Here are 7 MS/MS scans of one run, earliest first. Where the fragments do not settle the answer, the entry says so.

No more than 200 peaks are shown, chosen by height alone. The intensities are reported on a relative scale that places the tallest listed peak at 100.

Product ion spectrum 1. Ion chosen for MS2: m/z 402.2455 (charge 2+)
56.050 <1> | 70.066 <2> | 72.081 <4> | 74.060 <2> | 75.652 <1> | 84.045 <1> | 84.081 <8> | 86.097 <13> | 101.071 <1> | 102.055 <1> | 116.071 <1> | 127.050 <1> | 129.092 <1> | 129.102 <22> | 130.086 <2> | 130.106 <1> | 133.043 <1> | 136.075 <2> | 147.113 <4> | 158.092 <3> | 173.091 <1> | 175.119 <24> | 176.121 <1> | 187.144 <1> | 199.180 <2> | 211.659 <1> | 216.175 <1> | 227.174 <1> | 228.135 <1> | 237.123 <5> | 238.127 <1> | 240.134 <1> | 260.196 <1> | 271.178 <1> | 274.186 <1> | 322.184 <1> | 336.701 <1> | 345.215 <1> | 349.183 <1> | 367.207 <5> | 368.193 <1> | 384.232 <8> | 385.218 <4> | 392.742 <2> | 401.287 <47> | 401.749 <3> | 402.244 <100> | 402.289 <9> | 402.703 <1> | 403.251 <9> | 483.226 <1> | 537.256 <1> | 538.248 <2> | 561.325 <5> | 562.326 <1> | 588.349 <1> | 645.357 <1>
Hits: unknown

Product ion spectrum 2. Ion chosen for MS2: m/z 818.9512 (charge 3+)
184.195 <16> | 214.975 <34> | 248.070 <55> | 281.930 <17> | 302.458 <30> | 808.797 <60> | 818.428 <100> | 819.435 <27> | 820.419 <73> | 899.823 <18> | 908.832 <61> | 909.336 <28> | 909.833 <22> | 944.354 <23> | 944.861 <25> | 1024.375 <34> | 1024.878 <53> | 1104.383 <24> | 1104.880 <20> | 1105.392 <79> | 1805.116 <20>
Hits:
- SC(cam)C(cam)C(cam)AAETGKDC(cam)QC(cam)C(cam)GAC(cam)GDK | 0.90
Peak assignments:
| m/z | ion |
|---|---|
| 248.070 | b2 |
| 808.797 | y14^2 |
| 899.823 | y16-H2O^2 |
| 908.832 | y16^2 |
| 909.336 | y16^2 iso1 |
| 909.833 | y16^2 iso2 |
| 944.354 | y17^2 |
| 944.861 | y17^2 iso1 |
| 1024.375 | y18^2 |
| 1024.878 | y18^2 iso1 |
| 1104.383 | y19^2 |
| 1104.880 | y19^2 iso1 |

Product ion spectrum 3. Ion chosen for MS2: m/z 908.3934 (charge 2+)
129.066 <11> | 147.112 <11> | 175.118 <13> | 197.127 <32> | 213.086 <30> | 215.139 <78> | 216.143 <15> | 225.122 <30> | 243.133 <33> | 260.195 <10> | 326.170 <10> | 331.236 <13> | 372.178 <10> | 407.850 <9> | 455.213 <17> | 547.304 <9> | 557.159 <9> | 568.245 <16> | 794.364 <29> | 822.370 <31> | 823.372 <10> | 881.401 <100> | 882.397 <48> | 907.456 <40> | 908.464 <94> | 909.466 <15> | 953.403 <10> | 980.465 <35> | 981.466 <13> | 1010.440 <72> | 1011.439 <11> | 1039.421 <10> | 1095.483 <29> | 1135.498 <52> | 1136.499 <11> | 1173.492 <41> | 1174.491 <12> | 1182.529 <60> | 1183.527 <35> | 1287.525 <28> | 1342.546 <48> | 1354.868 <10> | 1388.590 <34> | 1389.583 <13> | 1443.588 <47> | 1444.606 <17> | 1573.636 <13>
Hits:
- GNAGQTNYGMSNSVMER | 0.90
Peak assignments:
| m/z | ion |
|---|---|
| 175.118 | y1 |
| 822.370 | y7 |
| 823.372 | y7 iso1 |
| 953.403 | y8 |
| 1010.440 | y9 |
| 1011.439 | y9 iso1 |
| 1173.492 | y10 |
| 1174.491 | y10 iso1 |
| 1287.525 | y11 |
| 1388.590 | y12 |
| 1389.583 | y12 iso1 |
| 1573.636 | y14 |

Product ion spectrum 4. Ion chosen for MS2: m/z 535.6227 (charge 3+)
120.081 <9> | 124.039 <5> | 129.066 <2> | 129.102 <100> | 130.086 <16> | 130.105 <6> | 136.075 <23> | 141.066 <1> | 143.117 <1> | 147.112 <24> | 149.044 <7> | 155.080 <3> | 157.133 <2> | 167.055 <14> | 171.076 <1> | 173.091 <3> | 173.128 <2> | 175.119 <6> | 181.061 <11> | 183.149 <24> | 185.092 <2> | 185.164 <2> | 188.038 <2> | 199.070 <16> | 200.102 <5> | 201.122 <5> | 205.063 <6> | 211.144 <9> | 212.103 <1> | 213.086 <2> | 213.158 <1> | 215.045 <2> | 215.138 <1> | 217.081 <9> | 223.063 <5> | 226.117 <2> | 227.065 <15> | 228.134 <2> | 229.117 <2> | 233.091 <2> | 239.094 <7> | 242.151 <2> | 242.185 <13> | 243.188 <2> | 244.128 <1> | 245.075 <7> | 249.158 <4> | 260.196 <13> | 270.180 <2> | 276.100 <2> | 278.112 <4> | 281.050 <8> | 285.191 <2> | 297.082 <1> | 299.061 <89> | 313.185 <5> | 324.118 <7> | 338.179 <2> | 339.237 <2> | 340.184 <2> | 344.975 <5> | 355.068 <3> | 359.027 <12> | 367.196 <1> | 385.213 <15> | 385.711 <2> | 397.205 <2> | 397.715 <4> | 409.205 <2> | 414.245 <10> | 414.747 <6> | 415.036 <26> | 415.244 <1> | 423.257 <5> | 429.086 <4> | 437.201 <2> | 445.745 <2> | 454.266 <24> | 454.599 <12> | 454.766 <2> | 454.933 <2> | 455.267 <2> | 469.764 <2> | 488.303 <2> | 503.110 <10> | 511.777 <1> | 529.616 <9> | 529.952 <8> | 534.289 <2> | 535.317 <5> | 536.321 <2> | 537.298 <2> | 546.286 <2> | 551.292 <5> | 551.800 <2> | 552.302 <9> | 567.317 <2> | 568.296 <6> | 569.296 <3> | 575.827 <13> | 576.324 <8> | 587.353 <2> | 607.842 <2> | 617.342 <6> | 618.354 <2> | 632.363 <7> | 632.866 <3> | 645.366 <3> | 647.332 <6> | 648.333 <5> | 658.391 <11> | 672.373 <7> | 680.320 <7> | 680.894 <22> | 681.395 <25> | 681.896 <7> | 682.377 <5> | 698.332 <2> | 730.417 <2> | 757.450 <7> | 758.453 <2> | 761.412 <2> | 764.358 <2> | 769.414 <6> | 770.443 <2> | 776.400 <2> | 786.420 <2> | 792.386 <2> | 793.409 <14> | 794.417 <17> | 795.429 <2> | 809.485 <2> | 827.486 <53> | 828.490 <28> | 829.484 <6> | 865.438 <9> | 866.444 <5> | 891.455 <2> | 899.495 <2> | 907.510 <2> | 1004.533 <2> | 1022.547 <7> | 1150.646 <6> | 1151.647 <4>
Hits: no reliable match

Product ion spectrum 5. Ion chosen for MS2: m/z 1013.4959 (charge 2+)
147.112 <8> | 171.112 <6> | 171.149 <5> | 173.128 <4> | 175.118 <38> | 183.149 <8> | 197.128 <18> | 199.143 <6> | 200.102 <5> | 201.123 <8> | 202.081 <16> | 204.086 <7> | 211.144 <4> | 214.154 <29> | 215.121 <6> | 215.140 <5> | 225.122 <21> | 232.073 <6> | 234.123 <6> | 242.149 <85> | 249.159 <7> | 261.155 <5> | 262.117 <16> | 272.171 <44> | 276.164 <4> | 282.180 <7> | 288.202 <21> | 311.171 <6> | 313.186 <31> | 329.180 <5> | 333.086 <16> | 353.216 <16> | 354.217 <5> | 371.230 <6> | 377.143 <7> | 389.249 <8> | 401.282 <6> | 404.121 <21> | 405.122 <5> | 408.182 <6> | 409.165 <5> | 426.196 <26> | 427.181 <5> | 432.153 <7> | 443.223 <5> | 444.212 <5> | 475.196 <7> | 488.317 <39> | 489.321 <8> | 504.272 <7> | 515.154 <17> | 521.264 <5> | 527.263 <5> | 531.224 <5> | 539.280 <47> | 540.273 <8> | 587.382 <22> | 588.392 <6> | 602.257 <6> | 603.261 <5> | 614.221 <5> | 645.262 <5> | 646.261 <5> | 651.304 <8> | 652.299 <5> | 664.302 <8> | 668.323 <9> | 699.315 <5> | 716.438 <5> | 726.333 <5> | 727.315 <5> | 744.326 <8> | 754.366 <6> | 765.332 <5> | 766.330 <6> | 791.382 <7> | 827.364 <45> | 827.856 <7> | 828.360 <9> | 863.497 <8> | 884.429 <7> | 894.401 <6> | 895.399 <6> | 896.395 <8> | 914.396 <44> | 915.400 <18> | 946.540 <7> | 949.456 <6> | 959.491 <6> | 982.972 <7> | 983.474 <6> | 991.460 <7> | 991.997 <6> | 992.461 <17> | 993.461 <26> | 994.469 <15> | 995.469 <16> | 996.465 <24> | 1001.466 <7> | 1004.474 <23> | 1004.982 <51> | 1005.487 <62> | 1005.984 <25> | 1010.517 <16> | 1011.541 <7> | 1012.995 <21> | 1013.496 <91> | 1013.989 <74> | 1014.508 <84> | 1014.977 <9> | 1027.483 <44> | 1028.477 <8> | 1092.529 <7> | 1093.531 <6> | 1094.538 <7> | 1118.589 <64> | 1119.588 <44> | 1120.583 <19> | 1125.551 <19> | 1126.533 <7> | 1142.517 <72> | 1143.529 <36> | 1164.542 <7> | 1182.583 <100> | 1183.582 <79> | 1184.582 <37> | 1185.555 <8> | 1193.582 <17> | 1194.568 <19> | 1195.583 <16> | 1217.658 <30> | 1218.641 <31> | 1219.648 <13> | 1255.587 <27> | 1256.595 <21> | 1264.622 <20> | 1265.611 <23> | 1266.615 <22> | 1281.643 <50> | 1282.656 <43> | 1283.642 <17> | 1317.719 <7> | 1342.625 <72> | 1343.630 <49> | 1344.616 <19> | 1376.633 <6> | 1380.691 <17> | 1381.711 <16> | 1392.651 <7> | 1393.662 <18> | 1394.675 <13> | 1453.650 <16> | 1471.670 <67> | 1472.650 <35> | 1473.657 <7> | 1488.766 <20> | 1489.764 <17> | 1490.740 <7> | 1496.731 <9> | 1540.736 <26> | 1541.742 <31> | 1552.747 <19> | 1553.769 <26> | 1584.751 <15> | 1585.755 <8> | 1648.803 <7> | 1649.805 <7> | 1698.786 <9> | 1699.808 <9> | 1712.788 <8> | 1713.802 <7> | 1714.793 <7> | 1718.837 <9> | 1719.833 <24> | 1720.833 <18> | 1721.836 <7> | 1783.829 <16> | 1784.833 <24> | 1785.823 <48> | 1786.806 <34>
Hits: unknown
Part of the spectrum fits: LQAC(cam)GDVVGDM(ox)FEVSIIR (2+), giving y1 175.118, b2 242.149, y2 288.202, b3 313.186, y4 488.317, b6 645.262, y7 863.497, y10 1182.583, y11 1281.643, y15 1712.788, y16 1783.829

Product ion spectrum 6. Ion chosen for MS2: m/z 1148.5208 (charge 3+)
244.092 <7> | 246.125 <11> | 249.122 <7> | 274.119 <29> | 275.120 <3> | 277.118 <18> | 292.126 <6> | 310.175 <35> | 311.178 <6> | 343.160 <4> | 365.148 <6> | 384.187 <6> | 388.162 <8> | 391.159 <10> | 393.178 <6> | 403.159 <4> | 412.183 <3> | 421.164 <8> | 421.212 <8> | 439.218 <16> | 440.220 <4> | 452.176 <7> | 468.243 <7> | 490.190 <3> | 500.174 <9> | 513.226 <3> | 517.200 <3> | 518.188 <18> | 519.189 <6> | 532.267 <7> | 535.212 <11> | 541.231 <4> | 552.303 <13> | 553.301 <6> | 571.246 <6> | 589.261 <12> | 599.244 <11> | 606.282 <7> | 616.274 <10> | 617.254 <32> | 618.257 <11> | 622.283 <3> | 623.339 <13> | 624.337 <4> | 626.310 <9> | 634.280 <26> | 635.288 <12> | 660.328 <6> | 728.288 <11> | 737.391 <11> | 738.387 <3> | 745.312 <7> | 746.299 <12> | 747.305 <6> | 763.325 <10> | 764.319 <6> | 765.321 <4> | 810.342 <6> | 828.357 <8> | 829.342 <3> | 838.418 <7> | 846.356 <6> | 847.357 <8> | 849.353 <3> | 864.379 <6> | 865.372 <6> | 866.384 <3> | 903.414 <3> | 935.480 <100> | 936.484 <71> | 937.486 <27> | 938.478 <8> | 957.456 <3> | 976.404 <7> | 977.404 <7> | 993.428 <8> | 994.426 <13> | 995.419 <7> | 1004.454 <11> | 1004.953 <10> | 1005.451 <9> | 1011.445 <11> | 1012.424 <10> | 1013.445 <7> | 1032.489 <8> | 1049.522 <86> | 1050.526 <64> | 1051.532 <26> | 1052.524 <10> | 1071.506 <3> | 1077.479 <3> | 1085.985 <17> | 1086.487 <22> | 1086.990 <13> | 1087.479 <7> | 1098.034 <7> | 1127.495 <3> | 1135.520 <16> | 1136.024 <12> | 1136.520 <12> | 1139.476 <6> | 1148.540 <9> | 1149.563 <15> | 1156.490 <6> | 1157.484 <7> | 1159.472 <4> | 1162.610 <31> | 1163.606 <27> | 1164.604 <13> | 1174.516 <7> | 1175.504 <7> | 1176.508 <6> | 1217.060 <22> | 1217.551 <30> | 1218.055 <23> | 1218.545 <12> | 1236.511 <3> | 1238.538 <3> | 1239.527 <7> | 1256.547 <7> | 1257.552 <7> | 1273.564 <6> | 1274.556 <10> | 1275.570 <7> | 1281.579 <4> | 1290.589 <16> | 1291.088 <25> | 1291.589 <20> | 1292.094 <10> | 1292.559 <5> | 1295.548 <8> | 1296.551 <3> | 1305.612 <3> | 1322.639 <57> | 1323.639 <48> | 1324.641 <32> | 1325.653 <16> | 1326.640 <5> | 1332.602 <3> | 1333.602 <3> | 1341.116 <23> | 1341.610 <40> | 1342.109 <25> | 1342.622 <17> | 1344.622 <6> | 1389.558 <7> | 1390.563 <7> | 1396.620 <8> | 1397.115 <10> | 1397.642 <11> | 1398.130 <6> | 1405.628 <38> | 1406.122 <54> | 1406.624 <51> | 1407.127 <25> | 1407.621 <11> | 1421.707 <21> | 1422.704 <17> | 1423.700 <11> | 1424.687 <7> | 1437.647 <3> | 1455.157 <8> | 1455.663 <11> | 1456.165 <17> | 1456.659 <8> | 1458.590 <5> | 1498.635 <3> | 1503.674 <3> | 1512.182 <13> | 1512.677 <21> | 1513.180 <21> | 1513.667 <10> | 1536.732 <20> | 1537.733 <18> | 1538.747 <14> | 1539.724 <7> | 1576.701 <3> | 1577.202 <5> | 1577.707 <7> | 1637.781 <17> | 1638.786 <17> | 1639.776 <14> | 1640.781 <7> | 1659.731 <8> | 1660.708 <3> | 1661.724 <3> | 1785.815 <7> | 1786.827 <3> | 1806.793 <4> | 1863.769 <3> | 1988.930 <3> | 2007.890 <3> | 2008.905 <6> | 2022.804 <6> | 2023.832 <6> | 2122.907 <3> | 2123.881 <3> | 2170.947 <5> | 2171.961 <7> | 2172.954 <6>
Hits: no reliable match

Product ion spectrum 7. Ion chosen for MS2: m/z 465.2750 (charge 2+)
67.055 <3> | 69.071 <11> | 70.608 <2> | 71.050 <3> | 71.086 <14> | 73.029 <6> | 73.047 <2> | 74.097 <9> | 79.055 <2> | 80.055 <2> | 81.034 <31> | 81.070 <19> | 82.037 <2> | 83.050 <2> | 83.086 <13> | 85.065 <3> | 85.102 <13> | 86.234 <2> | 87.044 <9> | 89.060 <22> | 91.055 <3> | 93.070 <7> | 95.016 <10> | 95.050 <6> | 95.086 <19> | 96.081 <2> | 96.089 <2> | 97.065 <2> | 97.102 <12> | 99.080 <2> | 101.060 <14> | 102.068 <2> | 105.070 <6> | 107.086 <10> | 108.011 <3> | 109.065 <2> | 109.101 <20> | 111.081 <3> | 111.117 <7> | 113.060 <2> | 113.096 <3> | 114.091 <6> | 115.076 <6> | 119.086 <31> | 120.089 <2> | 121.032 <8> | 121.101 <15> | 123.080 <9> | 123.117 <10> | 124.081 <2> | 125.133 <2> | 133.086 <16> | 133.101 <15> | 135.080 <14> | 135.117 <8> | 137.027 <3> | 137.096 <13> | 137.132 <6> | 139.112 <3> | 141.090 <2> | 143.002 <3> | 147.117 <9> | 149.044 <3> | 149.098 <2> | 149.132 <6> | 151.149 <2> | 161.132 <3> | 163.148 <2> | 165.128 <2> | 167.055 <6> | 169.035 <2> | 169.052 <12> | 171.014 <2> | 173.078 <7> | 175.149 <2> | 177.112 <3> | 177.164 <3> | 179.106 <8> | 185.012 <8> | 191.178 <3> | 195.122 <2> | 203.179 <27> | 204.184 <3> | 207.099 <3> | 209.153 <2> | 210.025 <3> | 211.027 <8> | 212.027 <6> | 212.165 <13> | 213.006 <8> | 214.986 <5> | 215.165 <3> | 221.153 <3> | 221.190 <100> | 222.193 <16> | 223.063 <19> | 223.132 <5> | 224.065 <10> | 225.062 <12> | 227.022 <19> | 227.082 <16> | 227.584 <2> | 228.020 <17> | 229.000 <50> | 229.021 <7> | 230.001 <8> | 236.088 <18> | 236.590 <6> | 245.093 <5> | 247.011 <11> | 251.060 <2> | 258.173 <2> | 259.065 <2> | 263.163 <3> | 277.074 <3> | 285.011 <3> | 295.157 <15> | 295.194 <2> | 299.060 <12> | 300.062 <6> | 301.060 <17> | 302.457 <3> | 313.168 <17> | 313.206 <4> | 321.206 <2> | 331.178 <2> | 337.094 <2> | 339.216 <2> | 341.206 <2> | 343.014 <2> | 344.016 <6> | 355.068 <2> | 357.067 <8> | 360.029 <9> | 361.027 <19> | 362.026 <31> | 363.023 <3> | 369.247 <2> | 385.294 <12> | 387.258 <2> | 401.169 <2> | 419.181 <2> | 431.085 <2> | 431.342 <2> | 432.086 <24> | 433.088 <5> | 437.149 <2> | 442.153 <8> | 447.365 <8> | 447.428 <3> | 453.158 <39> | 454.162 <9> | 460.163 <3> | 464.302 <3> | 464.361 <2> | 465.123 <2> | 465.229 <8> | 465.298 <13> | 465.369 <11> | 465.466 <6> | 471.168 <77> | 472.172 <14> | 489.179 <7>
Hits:
- IAALSIADR | 0.40
Peak assignments:
| m/z | ion |
|---|---|
| 369.247 | b4 |

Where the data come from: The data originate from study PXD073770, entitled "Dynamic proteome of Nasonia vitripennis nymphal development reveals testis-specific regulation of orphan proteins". Origin (species): Nasonia vitripennis. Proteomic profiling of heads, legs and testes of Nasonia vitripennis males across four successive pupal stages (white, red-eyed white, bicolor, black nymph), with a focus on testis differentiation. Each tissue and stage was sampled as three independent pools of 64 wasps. The proteins had been digested by trypsin. MS used: Q Exactive HF.